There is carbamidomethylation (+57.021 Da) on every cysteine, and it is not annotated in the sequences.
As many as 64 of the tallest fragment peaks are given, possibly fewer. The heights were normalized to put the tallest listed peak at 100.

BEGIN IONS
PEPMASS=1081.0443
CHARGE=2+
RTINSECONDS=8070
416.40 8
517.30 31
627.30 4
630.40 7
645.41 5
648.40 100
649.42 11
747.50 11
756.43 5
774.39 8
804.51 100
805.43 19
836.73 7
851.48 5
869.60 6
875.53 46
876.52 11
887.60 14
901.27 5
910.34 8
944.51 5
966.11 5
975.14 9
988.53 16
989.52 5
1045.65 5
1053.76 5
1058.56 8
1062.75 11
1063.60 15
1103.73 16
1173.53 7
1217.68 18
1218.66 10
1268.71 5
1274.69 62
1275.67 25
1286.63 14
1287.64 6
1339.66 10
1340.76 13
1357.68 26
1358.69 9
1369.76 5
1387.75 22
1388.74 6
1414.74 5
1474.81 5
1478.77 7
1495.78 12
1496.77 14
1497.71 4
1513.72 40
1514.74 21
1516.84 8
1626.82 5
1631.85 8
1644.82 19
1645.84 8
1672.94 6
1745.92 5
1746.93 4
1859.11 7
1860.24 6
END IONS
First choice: VIESTDELGNDLAGVMTLQR
Probability: 0.99
Precursor mass error: +0.4 ppm
Backbone bonds with an ion: 16 of 19
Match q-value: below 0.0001
Observed mass: 2160.074 Da
Fragment assignments: 416.40 y3, 517.30 y4, 627.30 b6-H2O, 630.40 y5-H2O, 645.41 b6, 648.40 y5, 649.42 y5 isotope, 747.50 y6, 756.43 b7-H2O, 774.39 b7, 804.51 y7, 805.43 y7 isotope, 869.60 b8-H2O, 875.53 y8, 876.52 y8 isotope, 887.60 b8, 910.34 y17²⁺, 944.51 b9, 966.11 y18-H2O²⁺, 975.14 y18²⁺, 988.53 y9, 989.52 y9 isotope, 1058.56 b10, 1103.73 y10, 1173.53 b11, 1217.68 y11, 1218.66 y11 isotope, 1268.71 b12-H2O, 1274.69 y12, 1275.67 y12 isotope, 1286.63 b12, 1287.64 b12 isotope, 1339.66 b13-H2O, 1357.68 b13, 1358.69 b13 isotope, 1369.76 y13-H2O, 1387.75 y13, 1388.74 y13 isotope, 1414.74 b14, 1495.78 b15-H2O, 1496.77 b15-NH3, 1497.71 b15-NH3 isotope, 1513.72 b15, 1514.74 b15 isotope, 1516.84 y14, 1626.82 b16-H2O, 1631.85 y15, 1644.82 b16, 1645.84 b16 isotope, 1745.92 b17, 1746.93 b17 isotope, 1859.11 b18, 1860.24 b18 isotope

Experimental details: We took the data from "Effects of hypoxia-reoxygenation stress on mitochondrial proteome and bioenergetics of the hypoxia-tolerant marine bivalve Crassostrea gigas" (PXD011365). The sample originates from Magallana gigas. The sample: material: gill mitochondria; extract: phosphoprotein-enriched mitochondrial proteins. The peptides result from digestion with trypsin. The method of fragmentation was CID. MS2 resolution: low (0.5 m/z tolerance).